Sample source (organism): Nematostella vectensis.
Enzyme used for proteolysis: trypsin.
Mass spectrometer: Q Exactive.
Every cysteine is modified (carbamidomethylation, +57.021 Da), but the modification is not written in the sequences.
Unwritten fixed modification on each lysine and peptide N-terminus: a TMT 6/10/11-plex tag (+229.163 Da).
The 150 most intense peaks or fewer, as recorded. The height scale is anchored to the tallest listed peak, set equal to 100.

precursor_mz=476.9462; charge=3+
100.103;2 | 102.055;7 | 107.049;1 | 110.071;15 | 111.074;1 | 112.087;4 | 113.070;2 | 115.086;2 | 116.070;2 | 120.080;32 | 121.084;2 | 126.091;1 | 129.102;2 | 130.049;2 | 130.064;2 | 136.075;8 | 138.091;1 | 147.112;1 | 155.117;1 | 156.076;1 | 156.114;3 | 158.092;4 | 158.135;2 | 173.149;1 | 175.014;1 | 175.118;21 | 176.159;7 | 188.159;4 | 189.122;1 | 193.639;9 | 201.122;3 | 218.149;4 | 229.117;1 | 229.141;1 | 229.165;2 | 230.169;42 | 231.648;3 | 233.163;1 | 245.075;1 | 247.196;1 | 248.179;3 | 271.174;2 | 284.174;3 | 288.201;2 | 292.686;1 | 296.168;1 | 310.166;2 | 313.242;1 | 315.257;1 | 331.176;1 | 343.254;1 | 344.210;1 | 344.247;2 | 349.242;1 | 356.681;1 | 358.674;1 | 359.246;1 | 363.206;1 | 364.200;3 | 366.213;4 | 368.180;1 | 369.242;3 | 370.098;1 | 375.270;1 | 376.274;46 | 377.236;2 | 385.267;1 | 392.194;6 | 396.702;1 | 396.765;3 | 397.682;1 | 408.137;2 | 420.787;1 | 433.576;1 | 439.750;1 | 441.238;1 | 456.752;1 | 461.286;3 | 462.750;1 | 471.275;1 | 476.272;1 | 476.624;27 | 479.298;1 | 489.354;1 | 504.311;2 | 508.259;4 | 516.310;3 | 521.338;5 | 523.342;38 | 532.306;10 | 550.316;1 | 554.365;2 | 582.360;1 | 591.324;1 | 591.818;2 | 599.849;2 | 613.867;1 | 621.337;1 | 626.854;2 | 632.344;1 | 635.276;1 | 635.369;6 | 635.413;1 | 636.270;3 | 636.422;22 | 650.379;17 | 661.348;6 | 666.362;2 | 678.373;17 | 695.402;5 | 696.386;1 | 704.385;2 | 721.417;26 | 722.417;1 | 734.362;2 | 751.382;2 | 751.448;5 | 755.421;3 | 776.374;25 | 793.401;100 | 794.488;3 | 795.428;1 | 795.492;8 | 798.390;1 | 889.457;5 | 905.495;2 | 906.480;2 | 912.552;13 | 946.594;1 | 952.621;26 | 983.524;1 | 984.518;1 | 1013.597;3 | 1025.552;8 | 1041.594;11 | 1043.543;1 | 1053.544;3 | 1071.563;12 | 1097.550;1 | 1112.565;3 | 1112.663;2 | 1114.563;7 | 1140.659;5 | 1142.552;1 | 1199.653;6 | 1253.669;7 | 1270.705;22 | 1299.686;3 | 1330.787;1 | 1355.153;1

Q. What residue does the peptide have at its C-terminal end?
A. K = lysine.

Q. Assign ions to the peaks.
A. 376.274 y1; 523.342 y2; 636.422 y3; 751.448 y4; 1043.543 y6; 193.639 b1²⁺; 678.373 b3; 793.401 b4; 906.480 b5; 1053.544 b6; 359.246 y1-NH3; 1025.552 y6-H2O; 532.306 b2-NH3; 661.348 b3-NH3; 331.176 b3-NH3²⁺; 776.374 b4-NH3; 889.457 b5-NH3; 521.338 a2; 650.379 a3; 471.275 p-NH3³⁺; 201.122 int. DL-CO; 229.117 int. DL; 245.075 int. ED; 408.137 int. YED; 102.055 imm(E); 112.087 imm(R-NH3); 120.080 imm(F); 136.075 imm(Y); 230.169 intact tag; 121.084 imm(F) iso1

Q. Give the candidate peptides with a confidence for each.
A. RYEDLFK
Chance of being right: 95%

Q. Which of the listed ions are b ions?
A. b1, b3, b4, b5 and b6.

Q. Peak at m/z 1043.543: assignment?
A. m/z 1043.543 is assigned as y6, that is, the last 6 residues (YEDLFK), charge 1+.

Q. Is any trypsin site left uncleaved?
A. 1, C-terminal to R1.

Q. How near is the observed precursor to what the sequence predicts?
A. Error in ppm: -0.8 (calculated m/z 476.9466).